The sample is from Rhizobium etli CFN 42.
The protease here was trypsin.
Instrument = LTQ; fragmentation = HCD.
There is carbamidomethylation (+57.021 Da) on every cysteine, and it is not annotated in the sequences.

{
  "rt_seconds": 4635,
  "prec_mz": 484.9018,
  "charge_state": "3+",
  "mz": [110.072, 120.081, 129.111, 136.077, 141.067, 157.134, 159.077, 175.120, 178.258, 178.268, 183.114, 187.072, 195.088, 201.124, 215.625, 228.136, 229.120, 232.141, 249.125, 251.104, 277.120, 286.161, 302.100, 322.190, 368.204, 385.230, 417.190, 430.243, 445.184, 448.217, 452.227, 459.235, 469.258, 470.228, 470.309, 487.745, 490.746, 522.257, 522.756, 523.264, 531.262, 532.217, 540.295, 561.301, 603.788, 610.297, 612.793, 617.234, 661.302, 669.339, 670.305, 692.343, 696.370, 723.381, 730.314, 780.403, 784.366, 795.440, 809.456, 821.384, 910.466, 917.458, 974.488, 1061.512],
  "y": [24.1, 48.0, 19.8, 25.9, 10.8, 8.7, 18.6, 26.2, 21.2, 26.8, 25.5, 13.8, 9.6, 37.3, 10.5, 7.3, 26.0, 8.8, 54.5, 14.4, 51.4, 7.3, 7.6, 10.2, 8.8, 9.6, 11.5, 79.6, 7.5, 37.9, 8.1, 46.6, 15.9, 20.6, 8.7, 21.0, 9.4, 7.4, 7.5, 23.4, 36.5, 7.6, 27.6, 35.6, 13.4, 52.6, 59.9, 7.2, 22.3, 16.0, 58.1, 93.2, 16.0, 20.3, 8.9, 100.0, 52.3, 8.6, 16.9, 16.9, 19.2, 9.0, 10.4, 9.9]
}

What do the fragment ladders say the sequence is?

The neutral mass is 1451.684 Da for the 3+ precursor at m/z 484.9018.

The y ions, taken from the C-terminus, build up from water plus a proton (19.018):
y1 175.120: +156.102 = R
y2 322.190: +147.070 = F
y 523.264: +201.074 = possibly N + S
y 610.297: +87.033 = S
y 723.381: +113.084 = L/I
y 780.403: +57.022 = G
y 917.458: +137.055 = H
y 974.488: +57.030 = G
y 1061.512: +87.024 = S
MH+ exceeds the last y ion by 391.18, corresponding to a stretch of undetermined residues

The b-ion series, read from the N-terminus, with a start of 1.007 (one proton):
b2 229.120: +228.113 = possibly D + L/I, or E + V, or M + P
b 730.314: +501.194 = a stretch of undetermined residues

Joining the ladders at b 229.120 and y 1061.512: 163.07 = Y

Putting the steps together: [228.113]YSGHGLS[201.074]FR. This is not a full sequence. L is written for L/I.

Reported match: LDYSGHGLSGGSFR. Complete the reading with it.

Gap 228.113 -> LD (228.111)
Gap 201.074 -> GGS (201.075)
Total: 1451.679 Da calculated, 1451.684 Da from the precursor.

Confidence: 0.99
Fragment assignments:
imm(H): 110.07
imm(F): 120.08
imm(Y): 136.08
y1+: 175.12
int GH: 195.09
a2+: 201.12
b2+: 229.12
int YS: 251.10
y2+: 322.19
int YSGH: 445.18
y9++: 459.24
y10++: 487.75
y11-H2O++: 522.26
y11-H2O++ 13C: 522.76
y5+: 523.26
y11++: 531.26
y12-H2O++: 603.79
y6+: 610.30
y12++: 612.79
y13-H2O++: 661.30
y13++: 670.31
y7+: 723.38
b7+: 730.31
y8+: 780.40
y9+: 917.46
y10+: 974.49
y11+: 1061.51